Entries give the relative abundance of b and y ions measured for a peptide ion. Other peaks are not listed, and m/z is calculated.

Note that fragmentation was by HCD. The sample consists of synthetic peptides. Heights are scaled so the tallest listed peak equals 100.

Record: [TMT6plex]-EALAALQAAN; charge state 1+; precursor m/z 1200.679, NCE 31
359.213 13 b1
403.194 2 y4
430.250 22 b2
543.334 40 b3
614.371 69 b4
685.408 100 b5
798.492 66 b6
926.551 73 b7
997.588 51 b8
1068.625 28 b9

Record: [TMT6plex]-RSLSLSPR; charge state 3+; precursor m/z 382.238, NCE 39
136.589 4 y2++
175.119 100 y1
193.639 45 b1++
237.155 28 b2++
272.172 52 y2
293.697 6 b3++
337.213 44 b4++
359.204 93 y3
386.271 3 b1
393.755 35 b5++
437.271 62 b6++
472.288 69 y4
559.320 77 y5
672.404 15 y6
673.419 14 b4
759.436 19 y7
786.503 4 b5

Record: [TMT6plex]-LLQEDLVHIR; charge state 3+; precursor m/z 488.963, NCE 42
175.119 50 y1
213.135 33 y3++
262.669 5 y4++
288.203 32 y2
319.211 1 y5++
343.254 100 b1
425.262 75 y3
456.338 96 b2
524.330 50 y4
584.397 41 b3
637.414 27 y5
713.440 12 b4
752.441 17 y6
828.466 64 b5
881.484 8 y7
941.551 5 b6
1009.543 1 y8

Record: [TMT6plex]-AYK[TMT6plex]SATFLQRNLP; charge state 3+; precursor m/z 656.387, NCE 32
301.207 31 b1
411.268 33 b3++
454.784 24 b4++
464.271 11 b2
490.302 54 b5++
499.299 13 y4
540.826 59 b6++
614.361 100 b7++
627.357 26 y5
670.903 74 b8++
734.932 70 b9++
740.441 19 y6
752.446 15 y11++
821.529 4 b3
833.978 37 y12++
870.004 31 b11++
887.510 15 y7
988.557 17 y8
1059.595 7 y9
1146.627 11 y10

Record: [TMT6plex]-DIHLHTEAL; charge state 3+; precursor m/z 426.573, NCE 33
132.102 94 y1
203.139 28 y2
298.174 29 b3++
345.197 71 b1
354.716 10 b4++
423.245 79 b5++
458.281 44 b2
473.769 38 b6++
538.290 60 b7++
573.809 17 b8++
595.340 100 b3
708.424 84 b4
845.483 2 b5

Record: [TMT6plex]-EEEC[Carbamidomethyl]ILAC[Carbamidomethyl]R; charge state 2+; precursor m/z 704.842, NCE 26
175.119 95 y1
359.213 68 b1
488.255 69 b2
617.298 65 b3
777.329 22 b4
792.385 96 y6
890.413 93 b5
921.428 52 y7
1003.497 98 b6
1050.471 61 y8
1074.534 100 b7
1234.565 51 b8

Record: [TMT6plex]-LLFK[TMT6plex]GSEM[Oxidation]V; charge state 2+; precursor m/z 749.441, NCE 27
265.122 8 y2
343.254 58 b1
394.164 2 y3
456.338 42 b2
480.836 38 b4++
509.347 10 b5++
552.863 18 b6++
578.318 4 y8++
603.407 30 b3
617.384 100 b7++
690.902 68 b8++
895.476 9 y6
960.665 5 b4
1042.544 13 y7
1155.628 14 y8
1233.761 4 b7

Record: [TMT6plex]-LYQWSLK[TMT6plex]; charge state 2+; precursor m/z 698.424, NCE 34
343.254 100 b1
376.276 74 y1
489.360 31 y2
506.318 49 b2
576.392 60 y3
634.376 63 b3
762.471 46 y4
820.456 20 b4
890.530 36 y5
907.488 21 b5
1020.572 15 b6
1053.593 60 y6

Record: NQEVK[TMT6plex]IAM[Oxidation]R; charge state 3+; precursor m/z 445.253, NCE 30
175.119 29 y1
197.099 3 y3++
243.109 31 b2
253.641 3 y4++
322.154 7 y2
372.151 15 b3
393.191 42 y3
414.742 3 b5++
432.270 92 y5++
481.805 94 y6++
506.276 32 y4
546.326 100 y7++
610.355 8 y8++